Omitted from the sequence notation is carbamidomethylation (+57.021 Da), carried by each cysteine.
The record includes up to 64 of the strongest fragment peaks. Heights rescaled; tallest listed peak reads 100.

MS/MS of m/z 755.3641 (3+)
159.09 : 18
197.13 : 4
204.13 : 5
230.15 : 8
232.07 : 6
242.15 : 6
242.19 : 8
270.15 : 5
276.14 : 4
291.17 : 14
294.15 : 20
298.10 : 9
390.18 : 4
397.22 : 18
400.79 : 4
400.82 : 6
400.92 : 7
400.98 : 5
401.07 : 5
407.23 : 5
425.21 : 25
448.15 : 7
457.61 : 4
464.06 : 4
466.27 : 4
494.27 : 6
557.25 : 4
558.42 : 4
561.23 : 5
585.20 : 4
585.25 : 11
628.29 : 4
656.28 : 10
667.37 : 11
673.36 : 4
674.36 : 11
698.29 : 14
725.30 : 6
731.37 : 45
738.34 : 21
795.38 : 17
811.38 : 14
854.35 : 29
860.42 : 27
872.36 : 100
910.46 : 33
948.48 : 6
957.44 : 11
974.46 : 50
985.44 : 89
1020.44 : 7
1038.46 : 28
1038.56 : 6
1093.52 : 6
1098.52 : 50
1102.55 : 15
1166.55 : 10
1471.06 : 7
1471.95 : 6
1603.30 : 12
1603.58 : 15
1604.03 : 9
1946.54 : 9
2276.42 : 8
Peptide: SSIHCASEILKNEGPM[+15.9949]SLM[+15.9949]K
Chance of being right: 99%
Mods: oxidation on M16 and oxidation on M19; Formula: C93H158N26O33S3; Intensity explained: 69%; Cleavages seen: 11 of 19; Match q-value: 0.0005; Protein's organism: Schistosoma mansoni; Measured neutral mass: 2263.070 Da; Residues the ladder does not order: S1-H4, S7-E8, N12-E13, G14-M16, M19-K20
Ions assigned:
- y2, 294.15
- y3, 407.23
- y4, 494.27
- y7, 795.38
- y9, 1038.46
- y10, 1166.55
- b4, 425.21
- b5, 585.25
- b6, 656.28
- b8, 872.36
- b9, 985.44
- b10, 1098.52
- y2-CH4SO, 230.15
- y2-H2O, 276.14
- y6-CH4SO, 674.36
- y7-CH4SO, 731.37
- y8-CH4SO, 860.42
- y9-CH4SO, 974.46
- y9-H2O, 1020.44
- y10-CH4SO, 1102.55
- b3-H2O, 270.15
- b7-H2O, 725.30
- b8-H2O, 854.35
- a4, 397.22
- a5, 557.25
- a6, 628.29
- a9, 957.44
- CA internal, 232.07
- LK internal, 242.19
- HC internal, 298.10
- CASE internal, 448.15

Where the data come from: Species sampled: Schistosoma mansoni. Experimental condition: material: esophageal fragment; time: adult, 45 days after mouse infection. Protease: trypsin.